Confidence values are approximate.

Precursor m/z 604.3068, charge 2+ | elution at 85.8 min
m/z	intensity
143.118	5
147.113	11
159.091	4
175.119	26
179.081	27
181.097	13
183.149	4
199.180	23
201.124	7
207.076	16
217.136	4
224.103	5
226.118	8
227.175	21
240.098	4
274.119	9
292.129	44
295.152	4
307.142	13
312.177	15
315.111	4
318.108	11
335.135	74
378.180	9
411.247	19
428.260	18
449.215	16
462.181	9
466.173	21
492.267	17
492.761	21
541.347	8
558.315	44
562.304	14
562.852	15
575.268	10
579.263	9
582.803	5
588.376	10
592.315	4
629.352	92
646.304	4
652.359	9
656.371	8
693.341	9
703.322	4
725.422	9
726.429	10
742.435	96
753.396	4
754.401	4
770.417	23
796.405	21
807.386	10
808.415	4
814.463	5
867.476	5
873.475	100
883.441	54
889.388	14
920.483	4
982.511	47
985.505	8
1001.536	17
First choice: (carb)-YQMLAFVHR 99%
Formula: C55H82N16O13S
Mass error: +1.9 ppm
Source protein: ARF GTPase-activating protein GIT2 (GIT2, Q14161)
Protein positions: 111-119
Precursor neutral mass: 1206.599 Da
Fragment matches: 175.119 y1, 179.081 a1, 207.076 b1, 295.152 y2-NH3, 307.142 a2, 312.177 y2, 318.108 b2-NH3, 335.135 b2, 411.247 y3, 466.173 b3, 492.761 y8-NH3^2, 558.315 y4, 579.263 b4, 629.352 y5, 742.435 y6, 873.475 y7, 1001.536 y8

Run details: organism=Homo sapiens. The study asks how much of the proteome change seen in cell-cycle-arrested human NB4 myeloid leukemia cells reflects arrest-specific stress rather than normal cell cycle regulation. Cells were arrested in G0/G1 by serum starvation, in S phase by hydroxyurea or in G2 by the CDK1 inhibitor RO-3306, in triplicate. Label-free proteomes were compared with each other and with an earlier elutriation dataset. Sample conditions: strain: NB4; material: cells; medium: RPMI-1640; method: label-free nanoLC-MS/MS, Q Exactive, Top10 HCD. Proteins were digested with trypsin. The spectra were recorded with HCD fragmentation.